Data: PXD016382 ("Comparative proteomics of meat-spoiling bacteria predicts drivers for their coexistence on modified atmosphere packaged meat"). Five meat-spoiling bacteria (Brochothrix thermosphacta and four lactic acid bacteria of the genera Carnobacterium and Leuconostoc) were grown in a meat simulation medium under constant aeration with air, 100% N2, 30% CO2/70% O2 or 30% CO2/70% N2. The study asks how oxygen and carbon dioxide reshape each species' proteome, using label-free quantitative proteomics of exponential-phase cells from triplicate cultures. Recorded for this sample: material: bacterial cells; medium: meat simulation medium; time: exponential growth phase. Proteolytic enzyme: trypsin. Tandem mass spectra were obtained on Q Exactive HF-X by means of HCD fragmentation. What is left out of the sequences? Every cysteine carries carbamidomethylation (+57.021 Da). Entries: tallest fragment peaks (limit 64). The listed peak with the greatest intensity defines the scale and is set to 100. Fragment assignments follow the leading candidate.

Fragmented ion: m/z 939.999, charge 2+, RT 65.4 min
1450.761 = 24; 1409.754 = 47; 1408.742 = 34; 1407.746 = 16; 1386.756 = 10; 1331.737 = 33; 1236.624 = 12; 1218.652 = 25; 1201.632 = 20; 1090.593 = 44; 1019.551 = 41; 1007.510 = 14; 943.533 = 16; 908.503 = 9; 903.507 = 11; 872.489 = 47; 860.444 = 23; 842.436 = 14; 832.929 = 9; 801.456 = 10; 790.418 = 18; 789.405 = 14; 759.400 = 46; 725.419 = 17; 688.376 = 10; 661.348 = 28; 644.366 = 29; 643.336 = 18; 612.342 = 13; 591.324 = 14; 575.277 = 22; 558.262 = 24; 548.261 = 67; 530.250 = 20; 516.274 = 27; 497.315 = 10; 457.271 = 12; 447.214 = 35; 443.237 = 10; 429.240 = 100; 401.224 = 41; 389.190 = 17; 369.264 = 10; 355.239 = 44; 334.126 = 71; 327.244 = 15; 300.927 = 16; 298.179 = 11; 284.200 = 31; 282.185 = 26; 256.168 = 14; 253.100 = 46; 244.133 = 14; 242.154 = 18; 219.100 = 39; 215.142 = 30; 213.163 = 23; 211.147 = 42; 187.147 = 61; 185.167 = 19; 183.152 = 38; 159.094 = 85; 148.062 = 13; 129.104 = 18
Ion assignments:
148.062: y1
159.094: immonium W
183.152: internal PL-CO
187.147: a2
211.147: internal PL
215.142: b2
219.100: y2
242.154: internal LQ
244.133: internal DK
282.185: internal PLA
298.179: internal SPL
334.126: internal WM[Oxidation]
389.190: internal M[Oxidation]LQ
401.224: b3
429.240: y4
447.214: internal IWM[Oxidation]
516.274: y5
530.250: b4-H2O
548.261: b4
575.277: internal WM[Oxidation]LQ
643.336: b5-H2O
644.366: y6
661.348: b5
759.400: y7
789.405: b6
832.929: y14++
842.436: b7-H2O
860.444: b7
872.489: y8
1007.510: b8
1019.551: y9
1090.593: y10
1201.632: y11-NH3
1218.652: y11
1331.737: y12
1386.756: b12-CH4SO
1450.761: b12
Proposed sequence: TIWM[Oxidation]LQAFLDKSPLAE, almost certain
Molecular formula: C87H135N19O25S
Monoisotopic mass: 1877.9597 Da
Cleavages seen: 13 of 15
Precursor neutral mass: 1877.983 Da
Order not fixed by the main ion series: T1-I2, P13-L14